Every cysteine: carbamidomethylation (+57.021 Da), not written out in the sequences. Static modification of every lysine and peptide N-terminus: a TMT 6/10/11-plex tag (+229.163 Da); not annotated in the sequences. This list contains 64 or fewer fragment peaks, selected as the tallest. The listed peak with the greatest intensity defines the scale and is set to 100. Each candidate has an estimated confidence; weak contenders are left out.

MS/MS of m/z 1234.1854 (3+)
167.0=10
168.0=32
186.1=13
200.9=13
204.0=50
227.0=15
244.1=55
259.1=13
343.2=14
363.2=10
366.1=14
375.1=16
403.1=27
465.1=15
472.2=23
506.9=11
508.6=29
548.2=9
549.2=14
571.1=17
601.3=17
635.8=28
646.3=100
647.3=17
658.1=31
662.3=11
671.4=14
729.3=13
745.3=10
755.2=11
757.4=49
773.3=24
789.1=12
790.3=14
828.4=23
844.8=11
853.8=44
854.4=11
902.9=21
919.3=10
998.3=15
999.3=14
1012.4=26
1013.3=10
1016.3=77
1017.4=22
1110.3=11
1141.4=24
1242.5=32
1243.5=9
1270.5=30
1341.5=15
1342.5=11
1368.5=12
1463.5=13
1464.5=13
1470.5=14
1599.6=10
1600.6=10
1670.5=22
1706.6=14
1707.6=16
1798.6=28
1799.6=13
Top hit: LEEGVAS(ph)DEEAEEAQPGSGPS(ph)PEPEGSPPAHPQ 80% / LEEGVAS(ph)DEEAEEAQPGS(ph)GPSPEPEGSPPAHPQ 15%
The fragments leave the site open.
Protein: Myosin-14 (MYH14, Q7Z406) | Position in protein: 1963-1995
Labelled peaks (best match): 244.1 y2, 549.2 y5, 646.3 y6, 790.3 y8, 919.3 y9, 1016.3 y10, 508.6 y10++, 1242.5 y12, 854.4 y17++, 902.9 y18++, 343.2 b1, 472.2 b2, 601.3 b3, 658.1 b4, 757.4 b5, 828.4 b6, 1110.3 b8, 1368.5 b10, 363.2 y3-H2O, 1463.5 y28-H2O++, 1012.4 b8-H3PO4, 1141.4 b9-H3PO4, 1270.5 b10-H3PO4, 1341.5 b11-H3PO4, 1470.5 b12-H3PO4, 1599.6 b13-H3PO4, 729.3 a5, 227.0 y2-NH3 or y4++, 773.3 y8-NH3 or y15-H2O++, 1670.5 y32-H2O++ or b14-H3PO4, 647.3 y6 iso1, 1013.3 b8-H3PO4 iso1, 1017.4 y10 iso1, 1243.5 y12 iso1, 1600.6 b13-H3PO4 iso1

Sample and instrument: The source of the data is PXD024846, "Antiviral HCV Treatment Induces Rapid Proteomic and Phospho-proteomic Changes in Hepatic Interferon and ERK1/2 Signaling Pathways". The sample was sourced from Homo sapiens. Experimental condition: material: liver biopsy; clinical group: chronic hepatitis C virus infection; treatment: before and after direct-acting antiviral therapy mixed in TMT plex. The measurements were made on Orbitrap Fusion. Fragment tolerance: 0.5 m/z.